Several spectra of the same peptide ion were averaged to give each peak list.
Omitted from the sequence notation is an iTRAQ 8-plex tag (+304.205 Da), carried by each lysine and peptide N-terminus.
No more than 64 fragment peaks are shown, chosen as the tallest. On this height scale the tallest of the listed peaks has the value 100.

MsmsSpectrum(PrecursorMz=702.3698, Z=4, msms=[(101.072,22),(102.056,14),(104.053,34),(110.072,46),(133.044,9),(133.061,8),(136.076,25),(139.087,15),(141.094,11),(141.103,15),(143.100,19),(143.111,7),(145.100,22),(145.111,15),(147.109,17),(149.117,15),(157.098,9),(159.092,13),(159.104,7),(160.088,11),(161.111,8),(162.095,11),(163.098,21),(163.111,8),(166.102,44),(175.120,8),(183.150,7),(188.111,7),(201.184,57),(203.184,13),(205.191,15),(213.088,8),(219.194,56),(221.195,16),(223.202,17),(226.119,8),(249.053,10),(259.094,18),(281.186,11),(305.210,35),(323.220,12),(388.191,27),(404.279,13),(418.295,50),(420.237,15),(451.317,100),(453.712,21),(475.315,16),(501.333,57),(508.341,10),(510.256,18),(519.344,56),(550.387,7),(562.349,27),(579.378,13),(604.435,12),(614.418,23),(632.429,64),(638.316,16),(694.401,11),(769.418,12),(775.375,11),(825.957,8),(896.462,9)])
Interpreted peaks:
451.317 → y1
579.378 → y2
694.401 → y3
896.462 → y5
418.295 → b1
519.344 → b2
632.429 → b3
769.418 → b12^2+
825.957 → b13^2+
562.349 → y2-NH3
501.333 → b2-H2O
614.418 → b3-H2O
604.435 → a3
226.119 → int. PGA
101.072 → immonium Q
102.056 → immonium E
104.053 → immonium M
110.072 → immonium H
305.210 → whole tag
Call: LTLPPGATVDHMLMESDDQK (prob. 0.90)
Molecular formula: C107[13C]14H200N30[15N]2O39S2 | Monoisotopic mass: 2805.4502 Da | Matched intensity: 46% | Bond coverage: 9 of 19 | From protein: DNA topoisomerase 4 subunit A (parC, P0AFI2)

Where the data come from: This one is from Escherichia coli. The experiment used HCD for fragmentation.